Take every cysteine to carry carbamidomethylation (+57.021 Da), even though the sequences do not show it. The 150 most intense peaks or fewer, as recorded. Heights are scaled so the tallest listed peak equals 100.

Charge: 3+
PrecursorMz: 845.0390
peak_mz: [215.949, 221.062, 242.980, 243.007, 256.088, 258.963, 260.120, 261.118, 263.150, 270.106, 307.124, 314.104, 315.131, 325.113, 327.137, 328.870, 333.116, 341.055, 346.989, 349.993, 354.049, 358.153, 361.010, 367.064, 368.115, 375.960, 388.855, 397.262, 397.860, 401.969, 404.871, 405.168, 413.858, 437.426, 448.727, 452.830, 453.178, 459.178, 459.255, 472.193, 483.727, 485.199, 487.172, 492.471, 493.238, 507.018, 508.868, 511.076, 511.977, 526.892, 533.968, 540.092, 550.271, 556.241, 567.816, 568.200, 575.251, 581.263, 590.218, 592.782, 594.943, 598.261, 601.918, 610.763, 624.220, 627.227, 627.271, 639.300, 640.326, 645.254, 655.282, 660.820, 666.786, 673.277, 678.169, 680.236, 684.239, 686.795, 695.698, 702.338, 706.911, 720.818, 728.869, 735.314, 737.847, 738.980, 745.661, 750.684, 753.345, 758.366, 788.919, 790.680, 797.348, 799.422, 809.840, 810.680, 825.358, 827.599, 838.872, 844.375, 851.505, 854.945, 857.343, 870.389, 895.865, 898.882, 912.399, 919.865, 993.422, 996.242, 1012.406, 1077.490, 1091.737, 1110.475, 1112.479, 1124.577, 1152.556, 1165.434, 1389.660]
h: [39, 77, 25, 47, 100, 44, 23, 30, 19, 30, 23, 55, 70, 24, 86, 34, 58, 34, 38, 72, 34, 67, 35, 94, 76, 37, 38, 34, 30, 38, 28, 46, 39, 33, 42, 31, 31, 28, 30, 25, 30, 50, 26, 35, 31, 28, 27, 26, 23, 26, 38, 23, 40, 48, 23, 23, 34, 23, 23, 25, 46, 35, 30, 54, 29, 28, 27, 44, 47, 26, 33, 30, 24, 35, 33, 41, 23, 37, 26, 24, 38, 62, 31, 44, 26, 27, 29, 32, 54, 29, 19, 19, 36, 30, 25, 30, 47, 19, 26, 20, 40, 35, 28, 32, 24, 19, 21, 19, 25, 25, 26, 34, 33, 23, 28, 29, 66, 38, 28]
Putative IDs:
* AGDASTAKPPPNSTNSSGADNSASSNQ 0.60
* other 0.40
Peak labels: y2 = 261.118, b4 = 315.131, b8 = 702.338, b10^2+ = 448.727, y6-18 = 575.251, b6-18 = 485.199, b7-18 = 556.241, b14-18^2+ = 639.300

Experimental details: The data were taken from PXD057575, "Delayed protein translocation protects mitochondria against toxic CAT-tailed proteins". The origin of the sample is Saccharomyces cerevisiae. Experimental condition: material: cells; treatment: GFP-Trap pull-down of NS-mtGFP; medium: SLac-Ura with 0.5% galactose; time: 20 h growth; extract: on-bead tryptic digest. Proteins were digested with trypsin. Acquired on impact II. Processing: isotope clusters collapsed and converted to charge 1; other peaks left as measured.